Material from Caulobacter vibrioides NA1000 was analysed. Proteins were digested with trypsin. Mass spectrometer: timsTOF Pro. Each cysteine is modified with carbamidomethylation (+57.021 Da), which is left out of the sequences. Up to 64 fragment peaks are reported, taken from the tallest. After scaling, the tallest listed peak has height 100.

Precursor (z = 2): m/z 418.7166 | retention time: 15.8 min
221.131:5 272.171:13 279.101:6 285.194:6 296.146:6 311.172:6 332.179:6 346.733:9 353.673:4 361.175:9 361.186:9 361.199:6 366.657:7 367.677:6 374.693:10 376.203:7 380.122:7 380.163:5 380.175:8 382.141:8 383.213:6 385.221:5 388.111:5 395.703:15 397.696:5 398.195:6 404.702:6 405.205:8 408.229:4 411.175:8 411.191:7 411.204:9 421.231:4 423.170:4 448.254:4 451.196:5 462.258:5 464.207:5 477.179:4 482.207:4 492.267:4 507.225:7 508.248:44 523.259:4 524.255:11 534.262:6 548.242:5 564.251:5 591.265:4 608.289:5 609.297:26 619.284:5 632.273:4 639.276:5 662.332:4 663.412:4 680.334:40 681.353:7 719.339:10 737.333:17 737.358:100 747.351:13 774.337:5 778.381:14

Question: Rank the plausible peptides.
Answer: VGATFEGR
Certainty: high, 99%

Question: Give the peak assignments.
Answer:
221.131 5 n/a
272.171 13 n/a
279.101 6 n/a
285.194 6 n/a
296.146 6 y_5-H2O++
311.172 6 b_4-H2O+
332.179 6 n/a
346.733 9 n/a
353.673 4 n/a
361.175 9 n/a
361.186 9 y_3+
361.199 6 n/a
366.657 7 n/a
367.677 6 n/a
374.693 10 n/a
376.203 7 n/a
380.122 7 n/a
380.163 5 n/a
380.175 8 n/a
382.141 8 n/a
383.213 6 n/a
385.221 5 n/a
388.111 5 n/a
395.703 15 n/a
397.696 5 n/a
398.195 6 n/a
404.702 6 n/a
405.205 8 n/a
408.229 4 n/a
411.175 8 n/a
411.191 7 n/a
411.204 9 n/a
421.231 4 n/a
423.170 4 n/a
448.254 4 n/a
451.196 5 n/a
462.258 5 n/a
464.207 5 n/a
477.179 4 n/a
482.207 4 n/a
492.267 4 n/a
507.225 7 n/a
508.248 44 y_4+
523.259 4 n/a
524.255 11 n/a
534.262 6 n/a
548.242 5 n/a
564.251 5 n/a
591.265 4 n/a
608.289 5 n/a
609.297 26 y_5+
619.284 5 n/a
632.273 4 n/a
639.276 5 n/a
662.332 4 y_6-H2O+
663.412 4 n/a
680.334 40 y_6+
681.353 7 n/a
719.339 10 y_7-H2O+
737.333 17 n/a
737.358 100 y_7+
747.351 13 n/a
774.337 5 n/a
778.381 14 n/a

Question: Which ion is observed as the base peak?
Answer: Peak at m/z 737.358, assigned y_7+: the last 7 residues (GATFEGR), charge 1+.

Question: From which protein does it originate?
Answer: Ribonuclease R (rnr, A0A0H3CAS2), residues 639 to 646.

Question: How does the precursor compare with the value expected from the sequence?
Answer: The deviation from the calculated m/z of 418.7167 is -0.2 ppm.